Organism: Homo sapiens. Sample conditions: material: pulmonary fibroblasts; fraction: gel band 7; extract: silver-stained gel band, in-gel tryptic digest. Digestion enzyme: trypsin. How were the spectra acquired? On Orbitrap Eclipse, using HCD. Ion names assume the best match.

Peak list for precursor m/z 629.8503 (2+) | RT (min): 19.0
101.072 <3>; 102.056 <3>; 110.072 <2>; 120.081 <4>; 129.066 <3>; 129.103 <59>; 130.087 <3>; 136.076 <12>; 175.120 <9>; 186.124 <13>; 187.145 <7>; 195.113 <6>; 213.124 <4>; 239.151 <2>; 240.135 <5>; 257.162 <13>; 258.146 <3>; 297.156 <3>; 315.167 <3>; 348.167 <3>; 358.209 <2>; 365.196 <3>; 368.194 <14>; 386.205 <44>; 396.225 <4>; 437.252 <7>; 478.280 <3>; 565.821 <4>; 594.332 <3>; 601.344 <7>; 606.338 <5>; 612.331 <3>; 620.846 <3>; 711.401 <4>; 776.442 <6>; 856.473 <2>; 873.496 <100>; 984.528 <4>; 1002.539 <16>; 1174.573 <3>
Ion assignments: 175.120 y1, 365.196 y2, 478.280 y3, 606.338 y4, 776.442 y6, 873.496 y7, 437.252 y7^2+, 1002.539 y8, 565.821 y9^2+, 594.332 y10^2+, 129.066 b2, 257.162 b3, 386.205 b4, 348.167 y2-NH3, 856.473 y7-NH3, 984.528 y8-H2O, 239.151 b3-H2O, 240.135 b3-NH3, 368.194 b4-H2O, 101.072 a2, 358.209 a4, 620.846 precursor-H2O^2+, 186.124 internal GK, 258.146 internal KE, 297.156 internal GKE-H2O, 315.167 internal GKE, 396.225 internal PGLQ, 102.056 E immonium
Peptide: AGKEPGLQIW[Trp->Kynurenin]R
Confidence: highly likely
Modifications: oxidation to kynurenine on W10
Calculated monoisotopic mass: 1257.6830 Da
Precursor error: +2.4 ppm